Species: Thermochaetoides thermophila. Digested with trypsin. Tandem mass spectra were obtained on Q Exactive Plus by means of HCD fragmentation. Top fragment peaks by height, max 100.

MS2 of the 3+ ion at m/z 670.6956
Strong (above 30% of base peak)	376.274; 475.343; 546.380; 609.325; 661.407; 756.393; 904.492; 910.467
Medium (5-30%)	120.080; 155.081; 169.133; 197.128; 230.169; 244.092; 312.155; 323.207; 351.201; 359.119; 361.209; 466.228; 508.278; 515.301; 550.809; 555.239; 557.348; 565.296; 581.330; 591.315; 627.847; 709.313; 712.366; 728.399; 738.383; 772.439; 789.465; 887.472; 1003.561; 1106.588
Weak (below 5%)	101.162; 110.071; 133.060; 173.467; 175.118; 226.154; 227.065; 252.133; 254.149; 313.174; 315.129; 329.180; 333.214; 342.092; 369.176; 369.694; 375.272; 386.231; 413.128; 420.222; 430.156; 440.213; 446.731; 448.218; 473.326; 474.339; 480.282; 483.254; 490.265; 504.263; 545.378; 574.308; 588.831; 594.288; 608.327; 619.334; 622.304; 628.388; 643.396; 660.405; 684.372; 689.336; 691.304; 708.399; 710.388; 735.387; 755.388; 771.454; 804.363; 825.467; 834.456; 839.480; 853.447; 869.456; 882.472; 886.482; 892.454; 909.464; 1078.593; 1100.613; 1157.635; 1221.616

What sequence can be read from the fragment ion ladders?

The precursor at m/z 670.6956 with charge 3+ has a neutral mass of 2009.065 Da.

y ions read from the C-terminal end; the starting point is water plus a proton (19.018):
y1 376.274: +357.256 = K(+229.16)
y2 475.343: +99.069 = V
y3 546.380: +71.037 = A
y4 661.407: +115.027 = D
y5 789.465: +128.058 = Q
y6 904.492: +115.027 = D
y7 1003.561: +99.069 = V
y8 1100.613: +97.052 = P
y9 1157.635: +57.022 = G
How far from the last y ion to MH+? 852.44 = an unread stretch

b ions, from the N-terminus, starting at a proton (1.007):
b1 361.209: +360.202 = M with the terminal +229.16
b2 508.278: +147.069 = F
b3 609.325: +101.047 = T
b4 756.393: +147.068 = F
b5 853.447: +97.054 = P
b6 910.467: +57.020 = G
b8 1106.588: +196.121 = tentatively P + V, order unknown
b9 1221.616: +115.028 = D

This spectrum was matched to (tmt)-MFTFPGPVDQDAVK(tmt), which has a computed mass of 2009.070 Da.

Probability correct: 0.99
Peak assignments: 120.08 [imm. F], 155.08 [int. PG], 169.13 [int. PV-CO], 197.13 [int. PV], 230.17 [cleaved tag], 244.09 [int. DQ], 252.13 [int. PGP], 254.15 [int. GPV], 312.16 [int. PVD], 315.13 [int. QDA], 333.21 [a1+], 351.20 [int. PGPV], 359.12 [int. DQD], 361.21 [b1+], 369.18 [int. GPVD], 376.27 [y1+], 386.23 [y5-H2O++], 430.16 [int. DQDA], 440.21 [int. PVDQ], 466.23 [int. PGPVD], 475.34 [y2+], 480.28 [a2+], 490.27 [b2-H2O+], 508.28 [b2+], 546.38 [y3+], 550.81 [y8++], 555.24 [int. PVDQD], 581.33 [a3+], 591.32 [b3-H2O+], 594.29 [int. PGPVDQ], 609.33 [b3+], 619.33 [y10-NH3++], 627.85 [y10++], 643.40 [y4-H2O+], 661.41 [y4+], 728.40 [a4+], 738.38 [b4-H2O+], 756.39 [b4+], 771.45 [y5-H2O+], 772.44 [y5-NH3+], 789.47 [y5+], 853.45 [b5+], 882.47 [a6+], 886.48 [y6-H2O+], 887.47 [y6-NH3+], 892.45 [b6-H2O+], 904.49 [y6+], 910.47 [b6+], 1003.56 [y7+], 1078.59 [a8+], 1100.61 [y8+], 1106.59 [b8+], 1157.64 [y9+], 1221.62 [b9+]